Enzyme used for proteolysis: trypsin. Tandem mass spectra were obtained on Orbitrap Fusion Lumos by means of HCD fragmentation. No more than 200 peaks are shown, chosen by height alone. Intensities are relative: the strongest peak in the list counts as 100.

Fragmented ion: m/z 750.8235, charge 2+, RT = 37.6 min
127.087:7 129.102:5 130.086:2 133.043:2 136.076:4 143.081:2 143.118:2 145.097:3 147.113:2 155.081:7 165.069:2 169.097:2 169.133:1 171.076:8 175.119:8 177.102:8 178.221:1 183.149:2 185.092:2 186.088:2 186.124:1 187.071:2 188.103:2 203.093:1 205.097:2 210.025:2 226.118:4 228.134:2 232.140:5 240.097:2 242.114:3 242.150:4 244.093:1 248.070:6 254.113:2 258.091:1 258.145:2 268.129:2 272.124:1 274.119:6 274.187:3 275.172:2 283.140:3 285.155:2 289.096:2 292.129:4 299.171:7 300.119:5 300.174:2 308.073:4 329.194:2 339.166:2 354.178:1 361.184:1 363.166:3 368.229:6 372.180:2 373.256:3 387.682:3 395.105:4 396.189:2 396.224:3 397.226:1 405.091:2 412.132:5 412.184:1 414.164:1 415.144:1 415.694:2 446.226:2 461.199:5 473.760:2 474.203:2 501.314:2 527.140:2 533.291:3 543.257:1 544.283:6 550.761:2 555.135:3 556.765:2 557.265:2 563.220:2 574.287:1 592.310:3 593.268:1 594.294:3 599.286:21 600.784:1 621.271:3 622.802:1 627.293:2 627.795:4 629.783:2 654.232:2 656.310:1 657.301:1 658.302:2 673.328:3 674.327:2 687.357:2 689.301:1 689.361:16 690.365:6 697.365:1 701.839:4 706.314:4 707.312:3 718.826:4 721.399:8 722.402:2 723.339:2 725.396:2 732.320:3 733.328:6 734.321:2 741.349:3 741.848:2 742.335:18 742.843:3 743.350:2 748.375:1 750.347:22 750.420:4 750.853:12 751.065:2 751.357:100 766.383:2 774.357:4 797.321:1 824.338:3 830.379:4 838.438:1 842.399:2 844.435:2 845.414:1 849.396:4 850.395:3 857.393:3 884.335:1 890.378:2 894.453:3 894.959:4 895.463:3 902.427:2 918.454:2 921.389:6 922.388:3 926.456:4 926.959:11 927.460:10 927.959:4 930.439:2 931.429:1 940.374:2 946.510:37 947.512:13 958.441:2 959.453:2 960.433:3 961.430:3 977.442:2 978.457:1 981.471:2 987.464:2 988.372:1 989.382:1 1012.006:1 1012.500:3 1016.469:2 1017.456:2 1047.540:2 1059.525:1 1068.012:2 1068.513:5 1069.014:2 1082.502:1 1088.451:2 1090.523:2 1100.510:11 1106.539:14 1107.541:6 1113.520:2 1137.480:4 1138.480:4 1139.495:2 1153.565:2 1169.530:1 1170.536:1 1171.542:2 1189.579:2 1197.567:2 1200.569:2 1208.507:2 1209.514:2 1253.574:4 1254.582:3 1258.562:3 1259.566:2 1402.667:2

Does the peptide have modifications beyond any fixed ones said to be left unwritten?
Reportable modification: yes; carbamidomethylation on C2, oxidation on M3 and carbamidomethylation on C4.

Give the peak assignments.
175.119 is y1 +R; 274.187 is y2 +V; 373.256 is y3 +V; 501.314 is y4 +Q; 721.399 is y6 +GY; 946.510 is y8 +PQ; 473.760 is y8++; 1106.539 is y9 +C[+57.0215]; 1253.574 is y10 +M[+15.9949]; 627.293 is y10++; 248.070 is b2 +SC[+57.0215]; 395.105 is b3 +M[+15.9949]; 555.135 is b4 +C[+57.0215]; 1189.579 is y10-CH4SO; 527.140 is a4; 718.826 is parent-CH4SO++; 283.140 is internal PQG; 673.328 is internal PQGYQV; 133.043 is imm C(cam); 136.076 is imm Y; 674.327 is internal PQGYQV 13C; 722.402 is y6 13C; 947.512 is y8 13C; 1107.541 is y9 13C; 1254.582 is y10 13C

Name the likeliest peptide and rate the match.
SC[+57.0215]M[+15.9949]C[+57.0215]PQGYQVVR [99%]

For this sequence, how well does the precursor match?
The error is +0.3 ppm relative to the theoretical m/z of 750.8232.

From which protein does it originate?
EGF-containing fibulin-like extracellular matrix protein 1 (EFEMP1, Q12805), residues 317 to 328.

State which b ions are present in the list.
b2, b3 and b4.

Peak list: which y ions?
y1, y2, y3, y4, y6, y8, y9 and y10.